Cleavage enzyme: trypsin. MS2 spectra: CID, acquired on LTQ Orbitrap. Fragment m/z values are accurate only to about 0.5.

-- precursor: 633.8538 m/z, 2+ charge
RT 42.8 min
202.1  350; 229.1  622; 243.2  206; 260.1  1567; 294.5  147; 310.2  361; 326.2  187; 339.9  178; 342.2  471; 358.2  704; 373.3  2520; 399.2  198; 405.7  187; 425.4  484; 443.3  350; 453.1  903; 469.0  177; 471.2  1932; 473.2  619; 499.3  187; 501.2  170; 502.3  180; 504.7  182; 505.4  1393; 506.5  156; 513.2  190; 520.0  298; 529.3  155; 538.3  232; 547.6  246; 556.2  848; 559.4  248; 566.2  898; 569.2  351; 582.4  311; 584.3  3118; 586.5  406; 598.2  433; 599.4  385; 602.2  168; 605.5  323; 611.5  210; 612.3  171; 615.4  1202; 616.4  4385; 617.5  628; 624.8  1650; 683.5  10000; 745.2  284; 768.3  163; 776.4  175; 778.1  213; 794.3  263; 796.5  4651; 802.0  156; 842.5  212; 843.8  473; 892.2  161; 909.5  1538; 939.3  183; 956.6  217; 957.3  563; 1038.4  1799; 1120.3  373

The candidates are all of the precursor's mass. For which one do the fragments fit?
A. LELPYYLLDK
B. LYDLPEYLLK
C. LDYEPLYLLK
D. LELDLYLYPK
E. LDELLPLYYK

(E)
A count of matched b and y ions gives 7 for A, 5 for B, 6 for C, 10 for D and 17 for E.

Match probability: 0.99
Peak assignments:
b2: 229.1
y2: 310.2
y5^2: 342.2
b3: 358.2
a4: 443.3
b4-H2O: 453.1
b4: 471.2
y3: 473.2
y8^2: 520.0
a5: 556.2
b5-H2O: 566.2
y4-NH3: 569.2
b5: 584.3
y4: 586.5
prec-H2O^2: 624.8
y5: 683.5
b7: 794.3
y6: 796.5
y7: 909.5
y8: 1038.4